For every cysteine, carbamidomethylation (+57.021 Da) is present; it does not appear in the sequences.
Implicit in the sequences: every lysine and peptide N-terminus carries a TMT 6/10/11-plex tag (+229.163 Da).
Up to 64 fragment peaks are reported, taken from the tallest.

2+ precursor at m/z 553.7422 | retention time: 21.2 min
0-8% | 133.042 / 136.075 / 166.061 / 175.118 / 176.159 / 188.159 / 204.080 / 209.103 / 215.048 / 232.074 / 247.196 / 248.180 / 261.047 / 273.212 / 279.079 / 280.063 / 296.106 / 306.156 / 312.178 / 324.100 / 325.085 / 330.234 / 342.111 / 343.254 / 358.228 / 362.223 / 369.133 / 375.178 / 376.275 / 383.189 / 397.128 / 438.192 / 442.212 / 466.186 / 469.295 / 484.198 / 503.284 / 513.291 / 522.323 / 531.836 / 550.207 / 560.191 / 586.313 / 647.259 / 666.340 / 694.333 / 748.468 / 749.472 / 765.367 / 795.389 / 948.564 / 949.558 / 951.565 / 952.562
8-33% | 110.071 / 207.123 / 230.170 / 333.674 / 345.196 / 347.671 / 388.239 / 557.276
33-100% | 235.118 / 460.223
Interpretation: DDPHACY [85%]
Modifications: only the fixed ones; Bonds covered: 5 of 6; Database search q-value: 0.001; Organism: Bos taurus; Cleavage: one end was not made by the enzyme; Order not fixed by the main ion series: C6-Y7
Fragment matches:
b2 460.223
int. PH 235.118
b3 557.276
Imm-H 110.071
b4++ 347.671
whole tag 230.170
b1 345.196
int. PH-CO 207.123
a4 666.340
y2 342.111
int. PHA 306.156
int. AC 232.074
b4 694.333
y5 647.259
int. HA 209.103
y4 550.207
b5++ 383.189
y2-H2O 324.100
int. AC-CO 204.080
b2-H2O 442.212
Imm-C(cam) 133.042
int. PHAC 466.186
Imm-Y 136.075
int. HAC 369.133
b5 765.367

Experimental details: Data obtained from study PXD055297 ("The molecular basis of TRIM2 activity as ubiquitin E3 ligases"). Species listed for the study: Homo sapiens and Mus musculus. Experimental condition: method: TMT isobaric labelling, high pH reversed-phase fractionation, nanoLC-MS/MS DDA; fraction: fraction 11. For digestion, trypsin was used. Note that fragmentation was by HCD.